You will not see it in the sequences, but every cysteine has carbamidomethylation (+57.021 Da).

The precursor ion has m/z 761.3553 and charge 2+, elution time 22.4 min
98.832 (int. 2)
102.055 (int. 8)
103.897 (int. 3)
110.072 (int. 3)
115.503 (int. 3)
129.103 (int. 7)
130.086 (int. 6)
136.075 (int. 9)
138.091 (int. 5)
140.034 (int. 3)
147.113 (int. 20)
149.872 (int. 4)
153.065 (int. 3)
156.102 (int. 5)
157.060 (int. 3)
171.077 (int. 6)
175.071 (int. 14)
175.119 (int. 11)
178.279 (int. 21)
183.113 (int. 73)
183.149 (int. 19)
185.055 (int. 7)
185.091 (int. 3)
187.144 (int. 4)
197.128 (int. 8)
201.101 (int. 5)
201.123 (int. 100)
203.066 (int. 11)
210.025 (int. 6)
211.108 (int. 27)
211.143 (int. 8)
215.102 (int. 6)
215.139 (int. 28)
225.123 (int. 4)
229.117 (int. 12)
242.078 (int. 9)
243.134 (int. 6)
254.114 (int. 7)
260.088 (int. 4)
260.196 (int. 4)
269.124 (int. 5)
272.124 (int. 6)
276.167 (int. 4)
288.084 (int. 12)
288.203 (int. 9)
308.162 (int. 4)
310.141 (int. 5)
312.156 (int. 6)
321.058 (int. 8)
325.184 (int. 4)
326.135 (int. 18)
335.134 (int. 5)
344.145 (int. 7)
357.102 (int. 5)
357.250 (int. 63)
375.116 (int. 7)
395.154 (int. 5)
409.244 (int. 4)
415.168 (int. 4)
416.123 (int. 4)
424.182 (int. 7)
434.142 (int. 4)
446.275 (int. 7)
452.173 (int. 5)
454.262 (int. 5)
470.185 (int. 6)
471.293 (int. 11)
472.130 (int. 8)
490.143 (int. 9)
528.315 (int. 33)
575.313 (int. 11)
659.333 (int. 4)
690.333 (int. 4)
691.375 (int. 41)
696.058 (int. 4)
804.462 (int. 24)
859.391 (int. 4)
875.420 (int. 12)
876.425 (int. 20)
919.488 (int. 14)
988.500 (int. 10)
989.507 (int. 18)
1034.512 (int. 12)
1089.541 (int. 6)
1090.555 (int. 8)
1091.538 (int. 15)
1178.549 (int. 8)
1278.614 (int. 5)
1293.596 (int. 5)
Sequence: EVDSGN(+0.98)DIYGNPIK (prob. 0.99)
PTMs: deamidation on N6 | Molecular formula: C65H100N16O26 | Calculated monoisotopic mass: 1520.6995 Da | Backbone bonds with an ion: 12 of 13 | Source protein: Metalloproteinase inhibitor 2 (TIMP2, P16035) | Location: 54-67 | Protein's organism: Homo sapiens | Neutral mass: 1520.696 Da | Residues whose order the peaks leave open: E1-V2
Explained peaks: 102.055 = a1, 129.103 = y1-H2O, 130.086 = y1-NH3, 136.075 = imm Y, 147.113 = y1, 175.071 = internal DS-CO, 183.149 = internal PI-CO, 185.055 = internal DS-H2O, 201.123 = a2, 203.066 = internal DS, 211.108 = b2-H2O, 211.143 = internal PI, 215.102 = internal VD, 229.117 = b2, 242.078 = internal DSG-H2O, 260.088 = internal DSG, 260.196 = y2, 269.124 = internal GNP, 288.084 = internal GN(+0.98)D, 325.184 = internal NPI, 326.135 = b3-H2O, 335.134 = internal YGN, 344.145 = b3, 357.250 = y3, 375.116 = internal DSGN(+0.98), 454.262 = y4-NH3, 470.185 = b5-H2O, 471.293 = y4, 528.315 = y5, 691.375 = y6, 804.462 = y7, 919.488 = y8, 1034.512 = y9, 1091.538 = y10, 1293.596 = y12

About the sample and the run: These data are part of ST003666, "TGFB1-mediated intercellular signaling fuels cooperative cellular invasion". The sample under study is from Homo sapiens. Sample details: material: conditioned medium; strain: leader subpopulation. The digesting enzyme was trypsin. The instrument was Thermo Orbitrap Fusion Lumos Tribrid, and the fragmentation method was HCD.